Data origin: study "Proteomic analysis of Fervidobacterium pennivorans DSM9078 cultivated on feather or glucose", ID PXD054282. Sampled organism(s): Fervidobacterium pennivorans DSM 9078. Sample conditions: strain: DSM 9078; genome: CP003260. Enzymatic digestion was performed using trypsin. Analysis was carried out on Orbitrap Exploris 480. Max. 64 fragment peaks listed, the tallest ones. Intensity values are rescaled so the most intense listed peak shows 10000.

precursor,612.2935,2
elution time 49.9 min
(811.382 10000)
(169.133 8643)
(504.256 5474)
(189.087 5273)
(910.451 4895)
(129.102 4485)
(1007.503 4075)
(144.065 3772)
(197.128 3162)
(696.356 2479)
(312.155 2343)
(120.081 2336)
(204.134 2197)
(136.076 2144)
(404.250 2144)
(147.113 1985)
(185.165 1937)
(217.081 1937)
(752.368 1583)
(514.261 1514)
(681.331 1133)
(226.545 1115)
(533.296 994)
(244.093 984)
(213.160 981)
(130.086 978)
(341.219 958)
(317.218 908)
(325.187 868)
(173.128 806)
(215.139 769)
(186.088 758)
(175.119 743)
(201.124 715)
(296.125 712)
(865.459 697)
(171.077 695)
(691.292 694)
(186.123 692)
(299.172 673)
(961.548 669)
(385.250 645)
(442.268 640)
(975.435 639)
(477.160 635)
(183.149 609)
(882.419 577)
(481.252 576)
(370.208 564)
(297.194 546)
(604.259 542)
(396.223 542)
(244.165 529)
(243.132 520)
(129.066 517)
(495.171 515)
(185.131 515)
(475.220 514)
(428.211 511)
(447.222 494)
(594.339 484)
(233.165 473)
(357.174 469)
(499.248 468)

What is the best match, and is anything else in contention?
DTPVDYESLGK
Chance of being right: 0.99
Not ruled out: none

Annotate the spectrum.
147.113  y1+
204.134  y2+
317.218  y3+
404.250  y4+
533.296  y5+
696.356  y6+
811.382  y7+
910.451  y8+
1007.503  y9+
504.256  y9++
217.081  b2+
691.292  b6+
129.102  y1-H2O+
130.086  y1-NH3+
186.123  y2-H2O+
296.125  b3-H2O+
189.087  a2+
169.133  internal PV-CO
173.128  internal SL-CO
197.128  internal PV
201.124  internal SL
312.155  internal PVD
475.220  internal PVDY
495.171  internal DYES
604.259  internal PVDYE
136.076  Y immonium

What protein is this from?
NADH:ubiquinone oxidoreductase, NADH-binding (51 kD) subunit (Ferpe_1118, H9UCH6), residues 412 to 422.

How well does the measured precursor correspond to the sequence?
The expected m/z is 612.2932, making the error +0.6 ppm.